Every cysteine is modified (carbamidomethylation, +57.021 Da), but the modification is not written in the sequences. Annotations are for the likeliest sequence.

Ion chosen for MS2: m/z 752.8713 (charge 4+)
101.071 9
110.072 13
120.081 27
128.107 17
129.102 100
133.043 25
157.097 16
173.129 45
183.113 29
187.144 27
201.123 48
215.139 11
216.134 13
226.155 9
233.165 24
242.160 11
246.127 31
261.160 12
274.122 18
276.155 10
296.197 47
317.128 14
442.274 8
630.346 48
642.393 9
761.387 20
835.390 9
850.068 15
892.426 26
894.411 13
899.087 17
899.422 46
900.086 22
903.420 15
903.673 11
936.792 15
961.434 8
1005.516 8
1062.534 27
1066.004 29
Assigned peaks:
y2 276.155
y5 630.346
y6 761.387
y7 892.426
y8 1005.516
y9 1062.534
y19(2+) 1066.004
y23(3+) 850.068
y24(3+) 899.087
y25(3+) 936.792
b2 201.123
y1-H2O 129.102
b2-H2O 183.113
b3-H2O 296.197
a2 173.129
internal TL-CO 187.144
internal TL 215.139
internal SK 216.134
internal KP 226.155
internal LF-CO 233.165
internal LF 261.160
Imm-Q 101.071
Imm-F 120.081
y24(3+)+i 899.422
Interpretation: VTLFSDSKPLGSEDIDNQGLMMPKEEK [90%]
Calculated monoisotopic mass: 3007.4518 Da
Error: +1.4 ppm
Share of listed intensity explained: 74%
Backbone bonds with an ion: 10 of 26
Observed mass: 3007.456 Da
Residues whose order the peaks leave open: V1-T2, S5-K8, P9-Q18, P23-E25, E26-K27

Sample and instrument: Sample species: Homo sapiens. Sample details: extract: whole proteome; method: triplex SILAC (light/medium/heavy), basic reversed-phase fractionation, Q Exactive; silac mix: light DMSO, medium lenalidomide 1 uM, heavy lenalidomide 10 uM; fraction: 07. Proteins were digested with trypsin. The fragmentation method was HCD.